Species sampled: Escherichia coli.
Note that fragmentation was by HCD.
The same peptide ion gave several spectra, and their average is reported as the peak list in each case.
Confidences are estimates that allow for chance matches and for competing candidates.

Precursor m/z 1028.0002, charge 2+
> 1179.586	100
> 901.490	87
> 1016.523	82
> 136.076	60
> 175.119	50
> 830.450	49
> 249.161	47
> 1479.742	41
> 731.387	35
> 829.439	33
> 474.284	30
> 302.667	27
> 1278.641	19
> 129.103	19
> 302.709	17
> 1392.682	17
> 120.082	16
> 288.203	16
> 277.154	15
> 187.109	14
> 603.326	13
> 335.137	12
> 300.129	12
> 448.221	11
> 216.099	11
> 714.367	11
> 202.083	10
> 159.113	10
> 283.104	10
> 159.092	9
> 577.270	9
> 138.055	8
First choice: LYGNQSNVYN(+0.98)AVQEWLR - confident
Monoisotopic mass: 2053.9858 Da; Backbone bonds with an ion: 14 of 16; Protein match: Membrane-bound lytic murein transglycosylase A (mltA, P0A935); Location: 73-89; Order taken from the database: L1-Y2, G3-N4
Interpreted peaks:
| m/z | ion |
|---|---|
| 136.076 | immonium Y |
| 159.092 | immonium W |
| 175.119 | y1 |
| 202.083 | internal SN |
| 216.099 | internal QS |
| 249.161 | a2 |
| 277.154 | b2 |
| 288.203 | y2 |
| 300.129 | internal GNQ |
| 335.137 | internal YGN |
| 448.221 | b4 |
| 474.284 | y3 |
| 603.326 | y4 |
| 714.367 | y5-17 |
| 731.387 | y5 |
| 830.450 | y6 |
| 901.490 | y7 |
| 1016.523 | y8 |
| 1179.586 | y9 |
| 1278.641 | y10 |
| 1392.682 | y11 |
| 1479.742 | y12 |